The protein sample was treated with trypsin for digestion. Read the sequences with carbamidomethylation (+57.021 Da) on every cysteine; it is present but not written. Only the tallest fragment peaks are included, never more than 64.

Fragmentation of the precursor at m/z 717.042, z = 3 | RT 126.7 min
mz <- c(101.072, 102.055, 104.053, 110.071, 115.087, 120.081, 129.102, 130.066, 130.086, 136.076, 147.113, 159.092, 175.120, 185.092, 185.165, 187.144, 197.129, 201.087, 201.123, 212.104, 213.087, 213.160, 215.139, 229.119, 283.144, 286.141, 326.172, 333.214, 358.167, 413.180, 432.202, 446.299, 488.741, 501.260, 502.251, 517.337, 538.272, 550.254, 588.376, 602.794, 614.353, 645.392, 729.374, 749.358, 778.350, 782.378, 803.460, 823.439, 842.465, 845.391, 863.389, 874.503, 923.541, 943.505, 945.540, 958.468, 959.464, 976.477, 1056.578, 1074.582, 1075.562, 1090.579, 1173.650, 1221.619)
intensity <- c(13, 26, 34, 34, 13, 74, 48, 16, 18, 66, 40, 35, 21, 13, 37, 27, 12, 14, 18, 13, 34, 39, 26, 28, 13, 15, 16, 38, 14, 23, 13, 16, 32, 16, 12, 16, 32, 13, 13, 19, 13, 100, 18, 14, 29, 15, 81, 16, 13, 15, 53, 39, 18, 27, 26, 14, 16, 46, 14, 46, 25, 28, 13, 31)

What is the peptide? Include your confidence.
LTYGDAQNLVEAASAGAAISVK
Match confidence: confident, 99%

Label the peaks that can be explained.
imm(Q) = 101.072 | imm(E) = 102.055 | y1-H2O = 129.102 | y1-NH3 = 130.086 | imm(Y) = 136.076 | y1 = 147.113 | internal LV-CO = 185.165 | a2 = 187.144 | b2-H2O = 197.129 | internal EA = 201.087 | internal IS = 201.123 | internal LV = 213.160 | b2 = 215.139 | internal VE = 229.119 | y3 = 333.214 | y4 = 446.299 | y5 = 517.337 | b5 = 550.254 | y6 = 588.376 | y7 = 645.392 | b7 = 749.358 | y9 = 803.460 | b8-H2O = 845.391 | b8 = 863.389 | y10 = 874.503 | y11 = 945.540 | b9-H2O = 958.468 | b9-NH3 = 959.464 | b9 = 976.477 | y12-H2O = 1056.578 | y12 = 1074.582 | b10 = 1075.562 | y13 = 1173.650

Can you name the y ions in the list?
y1, y3, y4, y5, y6, y7, y9, y10, y11, y12 and y13.

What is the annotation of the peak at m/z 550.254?
The m/z 550.254 peak is b5, meaning the first 5 residues (LTYGD), charge 1+.

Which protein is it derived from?
Sodium/nucleoside cotransporter 1 (Slc28a1, E9PXX9), residues 402 to 423.

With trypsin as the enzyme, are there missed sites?
No site was missed.